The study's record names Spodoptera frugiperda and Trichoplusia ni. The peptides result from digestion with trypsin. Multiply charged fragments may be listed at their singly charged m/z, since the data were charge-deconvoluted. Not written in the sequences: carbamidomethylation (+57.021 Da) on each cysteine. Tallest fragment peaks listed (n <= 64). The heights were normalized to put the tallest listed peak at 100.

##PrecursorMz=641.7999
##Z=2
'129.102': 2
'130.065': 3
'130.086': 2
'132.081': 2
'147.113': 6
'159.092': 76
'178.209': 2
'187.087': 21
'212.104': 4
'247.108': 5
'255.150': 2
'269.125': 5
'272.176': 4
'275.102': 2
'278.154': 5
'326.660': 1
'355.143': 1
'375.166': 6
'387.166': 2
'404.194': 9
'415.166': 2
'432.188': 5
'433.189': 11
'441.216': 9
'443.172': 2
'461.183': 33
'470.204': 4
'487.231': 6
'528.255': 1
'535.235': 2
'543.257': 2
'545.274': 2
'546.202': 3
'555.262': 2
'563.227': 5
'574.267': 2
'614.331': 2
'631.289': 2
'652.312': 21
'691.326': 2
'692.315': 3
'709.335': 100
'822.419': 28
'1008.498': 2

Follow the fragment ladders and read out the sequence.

At charge 2+, a precursor m/z of 641.7999 gives a neutral mass of 1281.585 Da.

y series from the C-terminal end, starting value H2O + H+ (19.018):
y1 147.113: +128.095 = K
y2 278.154: +131.041 = M
y3 441.216: +163.062 = Y
y4 555.262: +114.046 = N
y5 652.312: +97.050 = P
y6 709.335: +57.023 = G
y7 822.419: +113.084 = L/I
y8 1008.498: +186.079 = W
Subtracting the last y ion from MH+: 274.09 = a stretch that the mass alone does not identify

Here is the b series, read from the N-terminus and starting from a proton (1.007):
b? 275.102: +274.095 = a stretch that the mass alone does not identify
b? 461.183: +186.081 = W
b? 574.267: +113.084 = L/I
b? 631.289: +57.022 = G

What the steps support is [274.095 Da]WLGPNYMK; they leave the rest open. L = Leu or Ile.

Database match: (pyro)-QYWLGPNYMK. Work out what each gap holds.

(pyro)-QY accounts for the 274.095 gap (calc. 274.095).
Total: 1281.585 Da calculated, 1281.585 Da from the precursor.

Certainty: 99%
Peak labels:
129.10 y1-18
130.09 y1-17
147.11 y1
159.09 imm(W)
212.10 internal PN
247.11 a2
269.13 internal GPN
275.10 b2
278.15 y2
326.66 y5^2
375.17 internal PNY
432.19 internal GPNY
433.19 a3
441.22 y3
443.17 b3-18
461.18 b3
555.26 y4
574.27 b4
631.29 b5
652.31 y5
692.32 y6-17
709.34 y6
822.42 y7
1008.50 y8